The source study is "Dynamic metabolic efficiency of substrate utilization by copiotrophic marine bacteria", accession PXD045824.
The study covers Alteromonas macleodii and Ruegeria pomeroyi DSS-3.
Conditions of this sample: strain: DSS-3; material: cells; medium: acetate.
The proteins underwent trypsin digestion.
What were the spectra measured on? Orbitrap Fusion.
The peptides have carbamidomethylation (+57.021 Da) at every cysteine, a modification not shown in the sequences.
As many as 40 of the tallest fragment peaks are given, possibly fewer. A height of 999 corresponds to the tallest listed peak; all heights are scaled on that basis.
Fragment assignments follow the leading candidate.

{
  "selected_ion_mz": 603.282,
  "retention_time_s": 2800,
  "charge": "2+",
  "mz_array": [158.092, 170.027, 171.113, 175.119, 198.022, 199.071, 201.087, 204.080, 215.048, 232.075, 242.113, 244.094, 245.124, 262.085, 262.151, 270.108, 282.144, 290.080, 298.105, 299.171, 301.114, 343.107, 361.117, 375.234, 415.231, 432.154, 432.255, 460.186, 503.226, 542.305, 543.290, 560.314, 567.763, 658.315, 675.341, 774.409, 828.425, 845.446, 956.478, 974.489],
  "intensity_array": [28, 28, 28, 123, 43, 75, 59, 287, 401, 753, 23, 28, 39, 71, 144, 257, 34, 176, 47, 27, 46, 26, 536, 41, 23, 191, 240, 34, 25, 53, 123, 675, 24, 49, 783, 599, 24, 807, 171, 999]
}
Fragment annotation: {"y1-NH3+": 158.092, "int. AV": 171.113, "y1+": 175.119, "int. EA": 201.087, "a2+": 204.080, "b2+": 232.075, "int. DQ": 244.094, "y2-NH3+": 245.124, "int. CE-CO": 262.085, "y2+": 262.151, "int. CE": 290.080, "int. QGL": 299.171, "int. DQG": 301.114, "b3-H2O+": 343.107, "b3+": 361.117, "y3+": 375.234, "y4-NH3+": 415.231, "b4+": 432.154, "y4+": 432.255, "int. CEAV": 460.186, "y5-H2O+": 542.305, "y5-NH3+": 543.290, "y5+": 560.314, "y10++": 567.763, "y6-NH3+": 658.315, "y6+": 675.341, "y7+": 774.409, "y8-NH3+": 828.425, "y8+": 845.446, "y9-H2O+": 956.478, "y9+": 974.489}
Peptide: ACEAVDQGLSR (confidence 99%)
Chemical formula: C47H80N16O19S
Explained intensity: 89%
Backbone bonds with an ion: 10 of 10
Species: Ruegeria pomeroyi
Observed mass: 1204.549 Da
Order not fixed by the main ion series: none